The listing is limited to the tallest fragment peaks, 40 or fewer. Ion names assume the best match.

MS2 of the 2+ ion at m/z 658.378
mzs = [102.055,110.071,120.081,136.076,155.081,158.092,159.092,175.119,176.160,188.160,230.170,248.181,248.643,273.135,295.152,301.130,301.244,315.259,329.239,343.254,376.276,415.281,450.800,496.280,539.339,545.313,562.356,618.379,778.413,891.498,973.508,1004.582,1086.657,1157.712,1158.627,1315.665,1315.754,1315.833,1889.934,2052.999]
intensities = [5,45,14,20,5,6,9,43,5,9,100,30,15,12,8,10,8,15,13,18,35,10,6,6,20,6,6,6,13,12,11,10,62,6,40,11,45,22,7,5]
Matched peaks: 175.119 -> y1, 973.508 -> y7, 343.254 -> b1, 618.379 -> b3, 778.413 -> b4, 891.498 -> b5, 1004.582 -> b6, 158.092 -> y1-NH3, 295.152 -> y2-NH3, 315.259 -> a1, 1315.754 -> precursor, 110.071 -> imm H, 120.081 -> imm F, 230.170 -> tag ion
Top candidate: [+229.1629]-LFQC[+57.0215]LLHR - secure, 99%
Mods: a TMT 6/10/11-plex tag on the N-terminus and carbamidomethylation on C4; Chemical formula: C57[13C]4H99N16[15N]O13S; Explained intensity: 47%; Bond coverage: 6 of 7; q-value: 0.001; Source protein: X-ray repair cross-complementing protein 5 (XRCC5, P13010); Observed mass: 1314.741 Da; Order not fixed by the main ion series: F2-Q3

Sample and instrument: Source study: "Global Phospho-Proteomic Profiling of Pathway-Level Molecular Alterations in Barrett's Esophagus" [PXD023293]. Organism of origin: Homo sapiens. Protein digestion was performed with trypsin. The data come from Q Exactive HF-X. The peak lists were processed by MaxQuant, which moves fragments of known charge to their 1+ m/z.